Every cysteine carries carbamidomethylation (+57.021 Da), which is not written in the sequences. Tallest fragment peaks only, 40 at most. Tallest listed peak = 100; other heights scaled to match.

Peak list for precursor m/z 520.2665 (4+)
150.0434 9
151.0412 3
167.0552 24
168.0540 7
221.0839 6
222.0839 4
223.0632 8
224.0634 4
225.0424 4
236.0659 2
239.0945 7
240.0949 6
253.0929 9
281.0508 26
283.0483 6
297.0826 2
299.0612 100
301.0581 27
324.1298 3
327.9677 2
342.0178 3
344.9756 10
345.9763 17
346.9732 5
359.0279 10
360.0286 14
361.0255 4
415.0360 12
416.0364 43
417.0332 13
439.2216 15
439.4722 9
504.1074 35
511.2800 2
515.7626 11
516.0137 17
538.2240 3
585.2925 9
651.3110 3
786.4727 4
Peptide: QPVPGQQM(+15.99)TLKIEGDHGAR
Confidence: 55%
Alternatives: something unlisted, 45%
Peak labels:
439.2216	y16^4
439.4722	y16^4 M+1
515.7626	parent-H2O^4
516.0137	parent-NH3^4
585.2925	y16^3
Probable co-eluting peptide: DHAVDLIQK (2+, m/z 519.78): b2 253.0929, b3 324.1298, b5 538.2240, b6 651.3110, y7 786.4727

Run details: Recorded for this sample: material: plasma. The proteins had been digested by trypsin. Fragmentation type: HCD.